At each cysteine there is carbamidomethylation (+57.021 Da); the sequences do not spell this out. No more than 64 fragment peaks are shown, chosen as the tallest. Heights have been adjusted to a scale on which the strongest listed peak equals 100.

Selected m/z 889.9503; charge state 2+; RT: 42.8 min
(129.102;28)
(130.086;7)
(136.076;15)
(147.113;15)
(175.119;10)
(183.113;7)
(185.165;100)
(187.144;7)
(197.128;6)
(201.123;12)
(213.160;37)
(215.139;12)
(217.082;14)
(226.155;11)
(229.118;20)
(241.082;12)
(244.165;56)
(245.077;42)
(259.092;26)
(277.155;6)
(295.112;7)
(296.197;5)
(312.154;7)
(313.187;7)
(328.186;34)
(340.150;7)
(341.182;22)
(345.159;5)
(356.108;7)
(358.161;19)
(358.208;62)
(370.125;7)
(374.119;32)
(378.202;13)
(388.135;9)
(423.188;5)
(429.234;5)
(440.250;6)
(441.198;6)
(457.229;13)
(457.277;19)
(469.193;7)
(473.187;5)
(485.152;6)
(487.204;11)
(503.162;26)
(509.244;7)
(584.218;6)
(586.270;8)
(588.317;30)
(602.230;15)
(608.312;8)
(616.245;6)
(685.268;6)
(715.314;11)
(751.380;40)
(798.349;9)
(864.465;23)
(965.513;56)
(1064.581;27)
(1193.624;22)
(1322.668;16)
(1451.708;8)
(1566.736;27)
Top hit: VIDEEEVTLYMVNPK
Estimated probability: 0.99
PTMs: none
Elemental formula: C79H127N17O27S
Theoretical neutral mass: 1777.8808 Da
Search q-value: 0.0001
From protein: Beta sliding clamp (dnaN, C7GCK5)
Observed mass: 1777.886 Da
Fragment matches:
129.102 y1-H2O
130.086 y1-NH3
136.076 immonium Y
147.113 y1
183.113 internal-VT-H2O
185.165 a2
187.144 internal-TL-CO
197.128 internal-TL-H2O
201.123 internal-VT
213.160 b2
215.139 internal-TL
217.082 internal-DE-CO
226.155 y2-H2O
229.118 internal-ID
241.082 internal-EE-H2O
244.165 y2
245.077 internal-DE
259.092 internal-EE
277.155 internal-LY
295.112 internal-YM
328.186 b3
340.150 internal-IDE-H2O
341.182 y3-NH3
345.159 internal-MVN
356.108 internal-DEE-H2O
358.161 internal-IDE
358.208 y3
370.125 internal-EEE-H2O
374.119 internal-DEE
378.202 internal-TLY
388.135 internal-EEE
429.234 a4
440.250 y4-NH3
457.229 b4
457.277 y4
487.204 internal-IDEE
503.162 internal-DEEE
509.244 internal-TLYM
586.270 b5
588.317 y5
715.314 b6
751.380 y6
864.465 y7
965.513 y8
1064.581 y9
1193.624 y10
1322.668 y11
1451.708 y12
1566.736 y13

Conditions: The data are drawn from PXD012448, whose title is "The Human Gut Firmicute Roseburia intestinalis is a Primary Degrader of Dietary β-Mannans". Source organism: Roseburia intestinalis L1-82. The sample: strain: L1-82; genome: PRJNA30005; medium: YCFA with 0.5% glucose; time: mid-exponential phase. enzyme=trypsin. Instrument and fragmentation method: Q Exactive, HCD.